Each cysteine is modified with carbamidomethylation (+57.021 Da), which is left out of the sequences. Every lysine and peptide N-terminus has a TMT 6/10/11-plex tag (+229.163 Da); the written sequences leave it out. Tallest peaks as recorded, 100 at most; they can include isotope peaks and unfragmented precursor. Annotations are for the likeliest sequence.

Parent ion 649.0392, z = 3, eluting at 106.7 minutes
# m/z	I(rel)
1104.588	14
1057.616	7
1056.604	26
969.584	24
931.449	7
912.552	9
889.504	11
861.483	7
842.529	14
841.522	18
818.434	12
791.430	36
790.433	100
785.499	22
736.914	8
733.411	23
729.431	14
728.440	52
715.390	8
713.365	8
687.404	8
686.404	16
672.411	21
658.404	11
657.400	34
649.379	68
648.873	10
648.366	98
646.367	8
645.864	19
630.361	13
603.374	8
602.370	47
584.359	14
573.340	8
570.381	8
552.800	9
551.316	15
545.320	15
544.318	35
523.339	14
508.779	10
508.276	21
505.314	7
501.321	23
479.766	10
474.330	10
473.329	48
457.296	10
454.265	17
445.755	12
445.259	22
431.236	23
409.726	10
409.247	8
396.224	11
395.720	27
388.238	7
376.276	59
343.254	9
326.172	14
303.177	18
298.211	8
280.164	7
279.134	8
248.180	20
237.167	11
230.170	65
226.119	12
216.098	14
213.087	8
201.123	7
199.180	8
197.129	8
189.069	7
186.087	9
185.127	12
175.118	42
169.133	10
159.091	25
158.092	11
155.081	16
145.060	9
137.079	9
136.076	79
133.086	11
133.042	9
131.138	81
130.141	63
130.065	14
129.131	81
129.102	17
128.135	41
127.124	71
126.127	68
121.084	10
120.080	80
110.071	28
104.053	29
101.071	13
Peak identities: y1 = 175.118 | y3 = 303.177 | y4 = 431.236 | y5 = 544.318 | y6 = 657.400 | y7 = 728.440 | y8 = 841.522 | y9 = 912.552 | y10 = 969.584 | y11 = 1056.604 | b2 = 388.238 | b3 = 501.321 | b4 = 602.370 | b5 = 733.411 | b6 = 790.433 | b7 = 889.504 | b10 = 1104.588 | y1-NH3 = 158.092 | b4-H2O = 584.359 | b5-H2O = 715.390 | a3 = 473.329 | SGA internal = 216.098 | LAL internal = 298.211 | imm Q = 101.071 | imm M = 104.053 | intact tag = 230.170 | tag reporter = 126.127 | tag reporter = 127.124 | tag reporter = 128.135 | tag reporter = 129.131 | tag reporter = 130.141 | tag reporter = 131.138 | a3 iso1 = 474.330 | y5 iso1 = 545.320 | b4 iso1 = 603.374 | y6 iso1 = 658.404 | b6 iso1 = 791.430 | y8 iso1 = 842.529 | y11 iso1 = 1057.616
Best match: SALTMGVSGALALLQGAR, probability 99%
Monoisotopic mass: 1944.1029 Da
Mass error: -3.7 ppm
Intensity explained: 53%
Bonds covered: 15 of 17
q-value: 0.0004
Measured neutral mass: 1944.096 Da

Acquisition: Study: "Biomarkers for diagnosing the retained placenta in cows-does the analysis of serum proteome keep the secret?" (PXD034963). Sample species: Bos taurus. Conditions of this sample: material: serum; time: 12-24 h after calving; mixed groups: retained placenta and physiologic puerperium samples plus pooled internal standard. Protein cleavage by trypsin. Instrument used: Q Exactive.